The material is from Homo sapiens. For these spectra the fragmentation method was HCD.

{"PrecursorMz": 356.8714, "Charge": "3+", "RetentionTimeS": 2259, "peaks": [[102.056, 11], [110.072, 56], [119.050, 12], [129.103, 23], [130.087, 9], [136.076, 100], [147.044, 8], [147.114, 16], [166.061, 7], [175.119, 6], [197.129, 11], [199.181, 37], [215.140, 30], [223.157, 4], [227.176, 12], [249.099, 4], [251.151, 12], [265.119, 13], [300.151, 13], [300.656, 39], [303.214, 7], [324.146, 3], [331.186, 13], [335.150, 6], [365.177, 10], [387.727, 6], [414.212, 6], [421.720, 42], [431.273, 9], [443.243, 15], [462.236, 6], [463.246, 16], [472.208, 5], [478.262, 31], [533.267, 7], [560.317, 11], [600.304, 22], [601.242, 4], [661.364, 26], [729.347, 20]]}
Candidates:
- ILLEHC(cam)RK 0.65
- LLLEHC(cam)RK 0.35
The I/L forms fit the peaks equally well.
Observed mass: 1067.592 Da
Assignments (first sequence): 102.056 is imm. E; 110.072 is imm. H; 129.103 is y(1)-18; 130.087 is y(1)-17; 147.114 is y(1); 199.181 is a(2); 227.176 is b(2); 300.656 is y(4)(2+); 303.214 is y(2); 365.177 is y(5)(2+); 421.720 is y(6)(2+); 463.246 is y(3); 478.262 is y(7)(2+); 600.304 is y(4); 729.347 is y(5)